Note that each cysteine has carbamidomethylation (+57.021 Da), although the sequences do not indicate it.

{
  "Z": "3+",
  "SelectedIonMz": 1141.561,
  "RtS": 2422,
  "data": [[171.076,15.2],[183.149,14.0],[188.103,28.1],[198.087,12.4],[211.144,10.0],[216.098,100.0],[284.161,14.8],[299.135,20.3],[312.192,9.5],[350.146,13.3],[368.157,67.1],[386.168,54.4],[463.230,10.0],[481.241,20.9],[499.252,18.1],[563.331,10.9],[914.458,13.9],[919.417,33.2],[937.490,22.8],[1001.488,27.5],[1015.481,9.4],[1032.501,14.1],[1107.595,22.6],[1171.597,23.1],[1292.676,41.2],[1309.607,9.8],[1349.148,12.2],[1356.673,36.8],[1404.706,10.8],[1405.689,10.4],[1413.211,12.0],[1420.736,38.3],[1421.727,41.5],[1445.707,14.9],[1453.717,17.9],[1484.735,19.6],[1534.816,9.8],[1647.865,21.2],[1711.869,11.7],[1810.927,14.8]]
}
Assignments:
int(LP-CO) 183.15
a2 188.10
b2-H2O 198.09
int(LP) 211.14
b2 216.10
b3-H2O 299.14
int(PLT) 312.19
b4-H2O 386.17
b5-H2O 499.25
y4 563.33
y7 914.46
y8-CH4SO 937.49
y8 1001.49
y10-CH4SO 1107.60
y10 1171.60
y12-CH4SO 1292.68
y12 1356.67
y13-CH4SO 1420.74
y13-CH4SO 13C 1421.73
y25 2+ 1453.72
y13 1484.74
y15-CH4SO 1647.87
y15 1711.87
y16-CH4SO 1810.93
Top hit: NTTSLPLTNNTYDLYNIQGQGISGM(+15.99)FRPYK 0.90
Modifications: oxidation on M25; Theoretical neutral mass: 3421.6613 Da; Share of listed intensity explained: 69%; Bonds covered: 9 of 29; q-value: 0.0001; From protein: Uncharacterized protein (Fjoh_0601, A5FMD1); Precursor neutral mass: 3421.661 Da; Residues whose order the peaks leave open: N1-T2, T3-L5, P6-Y15, N16-I17, G19-Q20, G21-I22, G24-F26, R27-K30

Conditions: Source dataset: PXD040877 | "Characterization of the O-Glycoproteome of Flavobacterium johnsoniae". The sample originates from Flavobacterium johnsoniae UW101. Sample details: strain: UW101; extract: SDS-PAGE gel bands, trypsin digest. Digest: trypsin. Mass spectrometer: Orbitrap Fusion Lumos.